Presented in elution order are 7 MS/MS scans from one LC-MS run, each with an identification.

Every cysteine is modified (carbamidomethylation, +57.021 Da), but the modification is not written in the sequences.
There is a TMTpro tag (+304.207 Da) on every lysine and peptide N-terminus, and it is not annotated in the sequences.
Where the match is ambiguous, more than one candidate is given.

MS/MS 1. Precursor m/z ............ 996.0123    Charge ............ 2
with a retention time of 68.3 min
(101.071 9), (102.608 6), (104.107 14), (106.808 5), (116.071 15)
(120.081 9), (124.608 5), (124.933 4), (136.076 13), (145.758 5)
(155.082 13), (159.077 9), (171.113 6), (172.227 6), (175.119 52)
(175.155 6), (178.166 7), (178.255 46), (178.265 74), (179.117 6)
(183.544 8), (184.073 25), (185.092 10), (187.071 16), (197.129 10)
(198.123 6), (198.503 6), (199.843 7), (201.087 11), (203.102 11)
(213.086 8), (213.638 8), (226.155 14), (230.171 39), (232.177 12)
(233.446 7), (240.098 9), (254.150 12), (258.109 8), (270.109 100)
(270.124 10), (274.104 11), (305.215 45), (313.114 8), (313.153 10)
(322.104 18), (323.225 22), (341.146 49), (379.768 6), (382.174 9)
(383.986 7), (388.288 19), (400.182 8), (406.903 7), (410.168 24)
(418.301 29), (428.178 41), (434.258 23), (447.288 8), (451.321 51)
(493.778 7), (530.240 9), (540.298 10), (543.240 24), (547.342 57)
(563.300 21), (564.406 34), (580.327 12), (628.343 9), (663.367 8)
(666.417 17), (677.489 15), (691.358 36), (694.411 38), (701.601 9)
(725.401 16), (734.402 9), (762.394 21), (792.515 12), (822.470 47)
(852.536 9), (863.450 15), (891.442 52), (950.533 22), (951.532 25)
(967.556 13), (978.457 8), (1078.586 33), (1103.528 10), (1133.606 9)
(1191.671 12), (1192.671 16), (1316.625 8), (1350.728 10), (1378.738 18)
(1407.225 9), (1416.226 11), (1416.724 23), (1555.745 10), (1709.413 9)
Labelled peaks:
116.071,y1
203.102,y2
543.240,y6
418.301,b1
547.342,b2
694.411,b3
822.470,b4
950.533,b5
1078.586,b6
1191.671,b7
185.092,y2-H2O
428.178,y5-H2O
666.417,a3
240.098,int. GEA-H2O
258.109,int. GEA
270.109,int. PGD
274.104,int. DAS
341.146,int. APGD
101.071,immonium Q
120.081,immonium F
305.215,cleaved tag
951.532,b5 13C
1192.671,b7 13C
Rank 1: LEFQQQLGEAPGDASP
Match probability: 0.99
Calculated monoisotopic mass: 1989.9968 Da | Matched intensity: 36% | Species: Mus musculus | Observed mass: 1990.010 Da

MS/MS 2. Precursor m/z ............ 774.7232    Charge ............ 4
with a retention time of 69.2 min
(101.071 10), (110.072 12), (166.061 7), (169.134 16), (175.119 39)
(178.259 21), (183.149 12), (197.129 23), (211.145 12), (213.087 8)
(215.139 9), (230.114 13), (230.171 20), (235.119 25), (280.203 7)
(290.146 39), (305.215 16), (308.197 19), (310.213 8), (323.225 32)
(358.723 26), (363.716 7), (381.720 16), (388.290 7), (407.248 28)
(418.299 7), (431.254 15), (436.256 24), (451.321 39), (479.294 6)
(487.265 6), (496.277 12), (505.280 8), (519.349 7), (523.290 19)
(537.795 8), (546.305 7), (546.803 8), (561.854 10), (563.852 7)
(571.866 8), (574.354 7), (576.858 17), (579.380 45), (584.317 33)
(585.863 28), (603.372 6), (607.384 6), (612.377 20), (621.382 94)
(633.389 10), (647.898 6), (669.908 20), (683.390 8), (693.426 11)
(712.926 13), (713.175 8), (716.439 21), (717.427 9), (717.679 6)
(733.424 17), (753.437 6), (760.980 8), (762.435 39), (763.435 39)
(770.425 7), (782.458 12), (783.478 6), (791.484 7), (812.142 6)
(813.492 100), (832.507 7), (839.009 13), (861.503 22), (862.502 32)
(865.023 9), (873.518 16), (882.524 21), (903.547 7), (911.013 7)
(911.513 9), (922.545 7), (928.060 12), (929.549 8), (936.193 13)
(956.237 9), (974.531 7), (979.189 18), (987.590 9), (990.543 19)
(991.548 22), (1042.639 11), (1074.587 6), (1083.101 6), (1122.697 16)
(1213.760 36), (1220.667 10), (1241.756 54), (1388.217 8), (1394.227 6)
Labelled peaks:
451.321,y1
579.380,y2
716.439,y3
358.723,y3^2+
813.492,y4
407.248,y4^2+
1122.697,y7
561.854,y7^2+
928.060,y14^2+
585.863,b8^2+
1241.756,b9
621.382,b9^2+
669.908,b10^2+
839.009,b13^2+
882.524,b14^2+
987.590,b16^2+
576.858,b8-H2O^2+
612.377,b9-H2O^2+
873.518,b14-H2O^2+
1213.760,a9
308.197,int. PIP
310.213,int. LPV
436.256,int. PPIQ
523.290,int. PPIQS
101.071,immonium Q
110.072,immonium H
305.215,cleaved tag
Rank 1: RPIPISTTAPPIQSPLPVIPHQK
Match probability: 0.90
Calculated monoisotopic mass: 3094.8516 Da | Matched intensity: 44% | Species: Mus musculus | Observed mass: 3094.864 Da

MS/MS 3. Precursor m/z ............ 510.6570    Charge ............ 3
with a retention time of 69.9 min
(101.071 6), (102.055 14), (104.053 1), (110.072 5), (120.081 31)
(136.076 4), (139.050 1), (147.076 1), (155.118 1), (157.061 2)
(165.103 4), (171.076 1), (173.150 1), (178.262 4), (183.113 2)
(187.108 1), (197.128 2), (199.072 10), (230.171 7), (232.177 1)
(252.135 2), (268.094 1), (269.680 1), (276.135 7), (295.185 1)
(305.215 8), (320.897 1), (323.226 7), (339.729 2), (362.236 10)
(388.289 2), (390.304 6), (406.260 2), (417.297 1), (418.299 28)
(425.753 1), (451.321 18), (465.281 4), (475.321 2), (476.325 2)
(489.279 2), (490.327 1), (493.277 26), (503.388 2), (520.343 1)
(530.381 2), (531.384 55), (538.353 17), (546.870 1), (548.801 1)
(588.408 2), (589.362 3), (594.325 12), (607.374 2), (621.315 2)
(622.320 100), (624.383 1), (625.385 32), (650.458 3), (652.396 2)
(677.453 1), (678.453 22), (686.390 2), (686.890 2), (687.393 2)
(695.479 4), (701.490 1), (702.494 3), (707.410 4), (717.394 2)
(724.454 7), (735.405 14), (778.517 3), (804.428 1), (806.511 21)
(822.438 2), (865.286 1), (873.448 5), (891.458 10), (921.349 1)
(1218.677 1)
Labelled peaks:
451.321,y1
538.353,y2
269.680,y2^2+
625.385,y3
724.454,y4
418.299,b1
531.384,b2
678.453,b3
806.511,b4
520.343,y2-H2O
607.374,y3-H2O
390.304,a1
503.388,a2
650.458,a3
778.517,a4
187.108,int. VS
276.135,int. FQ
101.071,immonium Q
120.081,immonium F
305.215,cleaved tag
Rank 1: IIFQVSSK
Match probability: 0.99
Calculated monoisotopic mass: 1528.9474 Da | Matched intensity: 47% | Species: Mus musculus | Observed mass: 1528.949 Da

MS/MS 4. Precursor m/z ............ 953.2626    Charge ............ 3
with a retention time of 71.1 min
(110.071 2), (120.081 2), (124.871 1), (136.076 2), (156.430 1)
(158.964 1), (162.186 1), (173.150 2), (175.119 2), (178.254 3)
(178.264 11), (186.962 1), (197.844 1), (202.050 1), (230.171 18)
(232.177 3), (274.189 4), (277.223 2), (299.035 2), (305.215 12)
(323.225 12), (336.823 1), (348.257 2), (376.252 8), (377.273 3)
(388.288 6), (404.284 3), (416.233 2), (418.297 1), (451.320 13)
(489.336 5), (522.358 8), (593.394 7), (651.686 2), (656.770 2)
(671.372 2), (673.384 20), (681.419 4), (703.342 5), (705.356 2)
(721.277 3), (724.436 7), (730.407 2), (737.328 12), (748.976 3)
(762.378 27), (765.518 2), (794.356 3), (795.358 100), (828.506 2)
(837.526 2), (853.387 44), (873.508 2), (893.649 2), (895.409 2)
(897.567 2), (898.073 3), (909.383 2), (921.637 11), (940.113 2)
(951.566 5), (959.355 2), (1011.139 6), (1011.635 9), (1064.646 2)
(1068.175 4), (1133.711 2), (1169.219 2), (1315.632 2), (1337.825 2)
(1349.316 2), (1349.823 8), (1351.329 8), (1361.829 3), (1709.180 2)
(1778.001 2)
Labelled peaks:
451.320,y1
522.358,y2
593.394,y3
724.436,y4
837.526,y5
951.566,y6
1064.646,y7
748.976,y8^2+
376.252,b1
489.336,b2
921.637,b3
1361.829,b7
681.419,b7^2+
897.567,b8^2+
1011.139,b10^2+
348.257,a1
893.649,a3
305.215,cleaved tag
898.073,b8^2+ 13C
1011.635,b10^2+ 13C
Rank 1: ALKPEVDKLNIMAAK
Match probability: 0.99
Calculated monoisotopic mass: 2856.7617 Da | Matched intensity: 24% | Species: Mus musculus | Observed mass: 2856.766 Da

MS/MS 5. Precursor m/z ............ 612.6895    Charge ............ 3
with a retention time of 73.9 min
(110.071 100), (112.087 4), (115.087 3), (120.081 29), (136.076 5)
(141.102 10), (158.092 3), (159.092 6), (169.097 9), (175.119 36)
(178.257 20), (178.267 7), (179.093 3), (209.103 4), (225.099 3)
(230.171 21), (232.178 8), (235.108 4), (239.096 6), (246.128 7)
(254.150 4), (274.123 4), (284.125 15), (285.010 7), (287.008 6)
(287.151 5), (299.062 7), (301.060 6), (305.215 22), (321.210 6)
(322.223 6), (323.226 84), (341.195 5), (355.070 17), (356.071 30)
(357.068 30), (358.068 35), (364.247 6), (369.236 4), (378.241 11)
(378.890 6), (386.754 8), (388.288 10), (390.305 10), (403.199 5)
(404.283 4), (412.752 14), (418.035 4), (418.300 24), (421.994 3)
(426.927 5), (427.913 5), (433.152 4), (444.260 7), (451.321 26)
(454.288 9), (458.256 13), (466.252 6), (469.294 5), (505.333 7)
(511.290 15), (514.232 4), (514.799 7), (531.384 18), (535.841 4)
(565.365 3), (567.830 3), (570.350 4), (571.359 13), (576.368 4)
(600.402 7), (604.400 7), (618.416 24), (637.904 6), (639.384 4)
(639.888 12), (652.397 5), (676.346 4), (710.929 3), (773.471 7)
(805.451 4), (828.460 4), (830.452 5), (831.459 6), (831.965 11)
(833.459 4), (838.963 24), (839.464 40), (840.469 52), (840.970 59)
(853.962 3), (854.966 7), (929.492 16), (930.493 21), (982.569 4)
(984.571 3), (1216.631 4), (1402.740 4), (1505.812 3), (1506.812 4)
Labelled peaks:
175.119,y1
676.346,y5
929.492,y8
418.300,b1
505.333,b2
604.400,b3
454.288,b5^2+
158.092,y1-NH3
433.152,y3-NH3
390.305,a1
112.087,immonium R-NH3
120.081,immonium F
305.215,cleaved tag
Rank 1: LSVFRPGVLLCDR
Match probability: 0.90
Calculated monoisotopic mass: 1835.0412 Da | Matched intensity: 15% | Species: Mus musculus | Observed mass: 1835.047 Da

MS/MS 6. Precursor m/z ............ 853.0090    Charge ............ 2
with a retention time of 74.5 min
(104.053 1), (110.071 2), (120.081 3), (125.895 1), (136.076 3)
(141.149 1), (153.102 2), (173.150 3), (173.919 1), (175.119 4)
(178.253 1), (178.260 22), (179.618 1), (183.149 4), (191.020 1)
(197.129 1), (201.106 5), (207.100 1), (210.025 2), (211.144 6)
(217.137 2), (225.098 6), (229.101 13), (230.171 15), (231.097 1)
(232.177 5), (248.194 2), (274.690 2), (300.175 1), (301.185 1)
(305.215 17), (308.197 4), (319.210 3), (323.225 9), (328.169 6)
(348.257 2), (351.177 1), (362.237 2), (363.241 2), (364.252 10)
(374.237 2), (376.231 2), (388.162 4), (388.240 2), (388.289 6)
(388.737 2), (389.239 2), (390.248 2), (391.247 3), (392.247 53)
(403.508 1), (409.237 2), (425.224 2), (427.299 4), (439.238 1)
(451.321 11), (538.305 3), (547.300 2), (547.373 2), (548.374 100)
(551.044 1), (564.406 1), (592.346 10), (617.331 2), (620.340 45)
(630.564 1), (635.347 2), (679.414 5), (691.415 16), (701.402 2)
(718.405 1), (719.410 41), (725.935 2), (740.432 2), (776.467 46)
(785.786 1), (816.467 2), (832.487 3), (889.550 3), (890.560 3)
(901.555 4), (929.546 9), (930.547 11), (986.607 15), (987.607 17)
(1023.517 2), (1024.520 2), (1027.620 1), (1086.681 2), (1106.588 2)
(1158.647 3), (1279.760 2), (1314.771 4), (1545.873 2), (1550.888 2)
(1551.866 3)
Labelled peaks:
451.321,y1
548.374,y2
679.414,y3
776.467,y4
889.550,y5
986.607,y6
392.247,b1
620.340,b3
719.410,b4
816.467,b5
929.546,b6
701.402,b4-H2O
364.252,a1
592.346,a3
691.415,a4
901.555,a6
183.149,int. PL-CO
197.129,int. VP
201.106,int. PM-CO
211.144,int. PL
229.101,int. PM
308.197,int. PLP
328.169,int. PMV
425.224,int. PMVP
439.238,int. PLPM
538.305,int. PMVPL
104.053,immonium M
305.215,cleaved tag
987.607,y6 13C
Rank 1: SPMVPLPMPK
Match probability: 0.99
Calculated monoisotopic mass: 1703.9964 Da | Matched intensity: 70% | Species: Mus musculus | Observed mass: 1704.003 Da

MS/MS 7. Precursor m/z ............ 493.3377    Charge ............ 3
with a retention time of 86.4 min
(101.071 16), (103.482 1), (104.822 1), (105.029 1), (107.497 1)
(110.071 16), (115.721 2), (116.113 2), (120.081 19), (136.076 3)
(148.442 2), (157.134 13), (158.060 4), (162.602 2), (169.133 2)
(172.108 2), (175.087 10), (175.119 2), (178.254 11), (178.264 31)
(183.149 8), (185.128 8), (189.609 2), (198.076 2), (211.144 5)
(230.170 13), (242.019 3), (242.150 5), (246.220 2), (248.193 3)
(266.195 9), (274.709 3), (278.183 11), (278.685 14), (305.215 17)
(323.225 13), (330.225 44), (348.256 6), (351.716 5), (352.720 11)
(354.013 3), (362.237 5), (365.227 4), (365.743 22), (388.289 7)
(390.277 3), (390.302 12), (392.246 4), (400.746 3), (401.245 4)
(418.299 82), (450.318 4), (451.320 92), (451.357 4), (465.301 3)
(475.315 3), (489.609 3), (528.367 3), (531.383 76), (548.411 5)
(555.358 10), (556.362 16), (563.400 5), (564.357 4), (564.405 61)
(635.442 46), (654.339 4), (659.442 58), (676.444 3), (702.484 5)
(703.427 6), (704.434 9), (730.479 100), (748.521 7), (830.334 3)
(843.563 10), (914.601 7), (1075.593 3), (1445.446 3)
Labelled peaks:
451.320,y1
564.405,y2
635.442,y3
748.521,y4
418.299,b1
531.383,b2
659.442,b3
730.479,b4
843.563,b5
914.601,b6
390.302,a1
702.484,a4
157.134,int. AL-CO
185.128,int. AL
242.150,int. IQ
101.071,immonium Q
305.215,cleaved tag
Rank 1: LIQALALK
Match probability: 0.99
Calculated monoisotopic mass: 1476.9889 Da | Matched intensity: 60% | Species: Mus musculus | Observed mass: 1476.991 Da

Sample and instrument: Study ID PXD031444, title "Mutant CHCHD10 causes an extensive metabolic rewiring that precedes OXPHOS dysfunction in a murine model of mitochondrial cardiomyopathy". Source organism: Mus musculus. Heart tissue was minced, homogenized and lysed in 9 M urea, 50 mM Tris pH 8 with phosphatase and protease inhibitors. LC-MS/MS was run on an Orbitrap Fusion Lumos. Conditions of this sample: material: heart. The digestion used trypsin. Instrument = Orbitrap Fusion Lumos; fragmentation = HCD.